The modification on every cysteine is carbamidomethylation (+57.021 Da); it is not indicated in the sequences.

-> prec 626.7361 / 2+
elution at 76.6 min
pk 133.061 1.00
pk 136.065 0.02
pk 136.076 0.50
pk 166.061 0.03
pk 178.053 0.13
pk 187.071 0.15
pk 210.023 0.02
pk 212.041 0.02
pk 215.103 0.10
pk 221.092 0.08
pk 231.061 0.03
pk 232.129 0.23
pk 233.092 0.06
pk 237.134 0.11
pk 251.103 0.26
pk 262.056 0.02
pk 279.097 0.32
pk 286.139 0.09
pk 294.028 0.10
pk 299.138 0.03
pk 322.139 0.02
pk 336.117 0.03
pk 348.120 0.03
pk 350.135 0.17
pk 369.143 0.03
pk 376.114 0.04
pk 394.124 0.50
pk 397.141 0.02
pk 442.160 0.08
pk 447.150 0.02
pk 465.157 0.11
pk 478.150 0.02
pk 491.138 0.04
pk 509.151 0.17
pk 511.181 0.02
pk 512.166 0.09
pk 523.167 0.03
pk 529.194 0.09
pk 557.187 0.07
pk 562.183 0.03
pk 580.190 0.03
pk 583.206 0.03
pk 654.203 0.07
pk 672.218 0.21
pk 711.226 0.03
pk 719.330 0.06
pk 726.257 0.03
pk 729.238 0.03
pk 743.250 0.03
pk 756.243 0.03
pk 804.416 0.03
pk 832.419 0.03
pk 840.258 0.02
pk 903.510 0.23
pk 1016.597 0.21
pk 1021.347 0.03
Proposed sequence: YDDYDYGEVN
Confidence: secure, 98%
Next best: none
PTMs: none
Mass error: +0.7 ppm
Cleavages seen: 6 of 9
Neutral mass: 1251.458 Da
Termini: one end was not made by the enzyme
Peak identities:
* 133.061 = y1
* 136.076 = immonium Y
* 187.071 = internal GE
* 215.103 = y2-NH3
* 221.092 = internal YG
* 231.061 = internal DD
* 232.129 = y2
* 251.103 = a2
* 279.097 = b2
* 286.139 = internal GEV
* 336.117 = internal DYG
* 350.135 = internal YGE
* 376.114 = b3-H2O
* 394.124 = b3
* 442.160 = internal YDY
* 509.151 = internal DDYD
* 529.194 = a4
* 557.187 = b4
* 654.203 = b5-H2O
* 672.218 = b5
* 1021.347 = b8

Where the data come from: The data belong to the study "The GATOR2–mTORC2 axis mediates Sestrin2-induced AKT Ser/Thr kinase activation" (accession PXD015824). The sample was prepared from Homo sapiens. Experimental condition: strain: HepG2; material: cell lysate; extract: anti-Flag pull-down; time: 24 h after adenovirus. Digestion was done with trypsin. Setup: Orbitrap Fusion, HCD.